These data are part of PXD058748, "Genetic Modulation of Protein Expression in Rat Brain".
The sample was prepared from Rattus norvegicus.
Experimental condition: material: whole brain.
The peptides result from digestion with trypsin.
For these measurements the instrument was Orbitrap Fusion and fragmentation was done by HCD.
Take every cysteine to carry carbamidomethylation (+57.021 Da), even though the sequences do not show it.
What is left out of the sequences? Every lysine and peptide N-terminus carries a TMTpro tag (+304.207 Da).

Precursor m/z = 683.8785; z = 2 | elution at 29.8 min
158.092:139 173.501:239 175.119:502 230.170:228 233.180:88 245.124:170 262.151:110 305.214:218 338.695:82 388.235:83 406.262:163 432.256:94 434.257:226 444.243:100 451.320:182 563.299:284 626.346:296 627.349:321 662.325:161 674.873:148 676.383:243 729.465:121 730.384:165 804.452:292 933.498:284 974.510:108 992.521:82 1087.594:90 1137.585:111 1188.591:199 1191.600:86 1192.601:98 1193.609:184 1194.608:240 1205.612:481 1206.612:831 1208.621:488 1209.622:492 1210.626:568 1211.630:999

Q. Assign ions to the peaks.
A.
mz,ion
175.12,y_1+ +R
262.15,y_2+ +S
933.50,y_8+
434.26,b_1+ +E
563.30,b_2+ +E
676.38,b_3+ +L
992.52,b_6+ +QTS
158.09,y_1-NH3+
245.12,y_2-NH3+
974.51,b_6-H2O+
1087.59,b_7-H2O+
406.26,a_1+
674.87,precursor-H2O++
305.21,intact tag

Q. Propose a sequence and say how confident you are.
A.
1) EELQTSLSR	0.99

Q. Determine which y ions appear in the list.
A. y1, y2 and y8.

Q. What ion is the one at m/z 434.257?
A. The peak at m/z 434.257 is assigned to b_1+, which represents the first residue (E), charge 1+.

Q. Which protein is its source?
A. Thyroid hormone receptor interactor 11 (Trip11, A0A8I5ZKA2), residues 402 to 410; it is shared, with other genes numbering 1.

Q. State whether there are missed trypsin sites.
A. None.